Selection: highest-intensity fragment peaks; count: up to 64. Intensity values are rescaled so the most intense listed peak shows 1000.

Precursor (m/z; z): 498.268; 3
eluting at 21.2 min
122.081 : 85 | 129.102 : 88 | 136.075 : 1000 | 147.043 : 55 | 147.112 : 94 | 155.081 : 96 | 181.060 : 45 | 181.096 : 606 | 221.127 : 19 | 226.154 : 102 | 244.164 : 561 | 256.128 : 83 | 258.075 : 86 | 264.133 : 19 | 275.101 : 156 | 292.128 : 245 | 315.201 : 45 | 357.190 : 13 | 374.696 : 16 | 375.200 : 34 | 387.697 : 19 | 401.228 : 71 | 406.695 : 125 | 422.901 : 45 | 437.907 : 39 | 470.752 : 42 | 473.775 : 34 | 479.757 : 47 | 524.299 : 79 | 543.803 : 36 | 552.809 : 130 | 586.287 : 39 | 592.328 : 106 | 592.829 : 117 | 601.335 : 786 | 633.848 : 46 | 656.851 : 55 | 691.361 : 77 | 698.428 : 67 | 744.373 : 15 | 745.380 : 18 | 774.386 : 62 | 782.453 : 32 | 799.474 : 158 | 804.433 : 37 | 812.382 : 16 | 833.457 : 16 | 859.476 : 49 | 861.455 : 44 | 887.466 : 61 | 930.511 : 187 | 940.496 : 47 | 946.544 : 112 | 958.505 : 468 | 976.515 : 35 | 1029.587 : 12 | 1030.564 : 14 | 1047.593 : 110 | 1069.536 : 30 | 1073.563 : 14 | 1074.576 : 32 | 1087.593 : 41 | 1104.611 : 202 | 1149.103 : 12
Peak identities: 129.102 = y1-H2O+; 136.075 = imm(Y); 147.112 = y1+; 155.081 = int. PG; 226.154 = y2-H2O+; 244.164 = y2+; 256.128 = int. PGT; 264.133 = a2+; 275.101 = b2-NH3+; 292.128 = b2+; 315.201 = y3+; 401.228 = y11+++; 473.775 = y8++; 524.299 = y9++; 543.803 = y10-H2O++; 552.809 = y10++; 592.328 = y11-H2O++; 592.829 = y11-H2O++ iso1; 601.335 = y11++; 656.851 = y12-NH3++; 698.428 = y6+; 782.453 = y7-NH3+; 799.474 = y7+; 946.544 = y8+; 1029.587 = y9-H2O+; 1030.564 = y9-NH3+; 1047.593 = y9+; 1087.593 = y10-NH3+; 1104.611 = y10+
Rank 1: YQPGTFTNRLAPK (0.99)
Modifications: none
Calculated monoisotopic mass: 1491.7834 Da
Matched intensity: 64%
Backbone bonds with an ion: 9 of 12
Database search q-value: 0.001
From protein: Small ribosomal subunit protein uS2 (SS50377_18542, V6LCN2)
Measured neutral mass: 1491.782 Da
Order not fixed by the main ion series: Y1-Q2, N8-L10

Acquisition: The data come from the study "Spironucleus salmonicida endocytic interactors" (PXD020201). Species: Spironucleus salmonicida. Sample details: extract: native anti-HA co-immunoprecipitation eluate. Cleavage enzyme: trypsin. Measurements were performed with Orbitrap Fusion Lumos as the instrument.